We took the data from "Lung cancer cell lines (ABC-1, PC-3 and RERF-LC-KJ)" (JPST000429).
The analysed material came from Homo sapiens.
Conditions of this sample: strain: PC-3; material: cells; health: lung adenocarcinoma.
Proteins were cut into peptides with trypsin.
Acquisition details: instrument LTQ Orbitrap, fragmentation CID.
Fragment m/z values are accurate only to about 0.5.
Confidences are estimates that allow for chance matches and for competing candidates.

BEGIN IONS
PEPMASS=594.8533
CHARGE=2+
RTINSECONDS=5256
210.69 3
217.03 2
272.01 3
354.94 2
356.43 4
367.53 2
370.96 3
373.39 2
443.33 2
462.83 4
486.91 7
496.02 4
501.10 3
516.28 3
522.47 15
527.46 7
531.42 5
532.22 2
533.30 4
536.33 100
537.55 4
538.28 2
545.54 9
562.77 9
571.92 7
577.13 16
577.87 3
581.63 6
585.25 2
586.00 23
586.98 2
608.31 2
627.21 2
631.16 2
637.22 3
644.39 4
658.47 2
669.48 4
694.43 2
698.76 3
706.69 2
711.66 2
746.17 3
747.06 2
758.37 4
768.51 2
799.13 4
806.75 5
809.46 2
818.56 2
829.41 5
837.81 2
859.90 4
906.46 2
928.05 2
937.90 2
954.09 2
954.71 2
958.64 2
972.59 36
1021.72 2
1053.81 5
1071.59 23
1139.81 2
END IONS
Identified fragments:
545.54  y5
829.41  y8
531.42  b5
644.39  b6
758.37  b7
972.59  b9
1071.59  b10
527.46  y5-H2O
954.71  b9-H2O
586.00  precursor-H2O^2
532.22  b5+i
Sequences that fit: {"VFIGNLNTLVV": "99%"}
Modified residues: none; Precursor error: +0.5 ppm; Intensity explained: 30%; Backbone bonds with an ion: 6 of 10; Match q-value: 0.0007; Termini: one end was not made by the enzyme